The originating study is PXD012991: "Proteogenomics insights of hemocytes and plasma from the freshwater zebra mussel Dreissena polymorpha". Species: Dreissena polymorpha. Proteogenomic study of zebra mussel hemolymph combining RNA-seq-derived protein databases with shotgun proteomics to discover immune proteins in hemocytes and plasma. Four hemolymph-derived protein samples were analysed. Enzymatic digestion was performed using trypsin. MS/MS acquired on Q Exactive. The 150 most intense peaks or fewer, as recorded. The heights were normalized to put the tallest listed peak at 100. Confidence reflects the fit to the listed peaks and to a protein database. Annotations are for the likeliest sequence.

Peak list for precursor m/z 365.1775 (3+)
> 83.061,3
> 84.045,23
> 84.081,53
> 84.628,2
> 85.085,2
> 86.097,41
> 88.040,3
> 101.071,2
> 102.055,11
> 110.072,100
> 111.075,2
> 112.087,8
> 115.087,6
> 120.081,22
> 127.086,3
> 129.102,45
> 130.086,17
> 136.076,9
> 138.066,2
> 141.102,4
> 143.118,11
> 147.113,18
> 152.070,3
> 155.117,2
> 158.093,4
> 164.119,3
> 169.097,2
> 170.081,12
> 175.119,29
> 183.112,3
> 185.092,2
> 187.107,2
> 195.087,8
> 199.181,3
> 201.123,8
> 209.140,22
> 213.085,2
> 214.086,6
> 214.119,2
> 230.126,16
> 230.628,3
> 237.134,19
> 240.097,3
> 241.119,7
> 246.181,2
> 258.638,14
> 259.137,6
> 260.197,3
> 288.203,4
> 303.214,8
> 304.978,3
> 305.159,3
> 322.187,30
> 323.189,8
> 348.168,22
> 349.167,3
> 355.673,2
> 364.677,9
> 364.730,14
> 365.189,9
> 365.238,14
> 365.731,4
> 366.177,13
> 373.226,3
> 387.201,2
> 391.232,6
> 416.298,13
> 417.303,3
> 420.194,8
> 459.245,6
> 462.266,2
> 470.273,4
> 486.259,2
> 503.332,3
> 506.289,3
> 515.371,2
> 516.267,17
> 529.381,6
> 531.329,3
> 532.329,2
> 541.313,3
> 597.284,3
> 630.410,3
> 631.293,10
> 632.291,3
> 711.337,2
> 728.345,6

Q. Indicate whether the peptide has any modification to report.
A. No modification to report.

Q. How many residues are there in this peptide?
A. Number of residues: 9.

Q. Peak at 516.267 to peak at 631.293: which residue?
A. The observed gap, 115.026, agrees with the residue mass of aspartate (D), 115.027.

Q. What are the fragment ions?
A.
y1 175.12
y2 322.19
y3 459.25
y3²⁺ 230.13
y4 516.27
y4²⁺ 258.64
y5 631.29
y6 728.35
b2 237.13
y1-NH3 158.09
y2-NH3 305.16
y6-H2O²⁺ 355.67
y7-H2O²⁺ 420.19
b3-H2O 348.17
a2 209.14
int(PD-CO) 185.09
int(GH) 195.09
int(PD) 213.09
imm E-H2O 84.05
imm D 88.04
imm E 102.06
imm H 110.07
imm R-NH3 112.09
imm F 120.08
imm H isotope 111.08
y3²⁺ isotope 230.63
y4²⁺ isotope 259.14
y2 isotope 323.19
b3-H2O isotope 349.17
y5 isotope 632.29

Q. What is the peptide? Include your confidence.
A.
* HVEPDGHFR 99%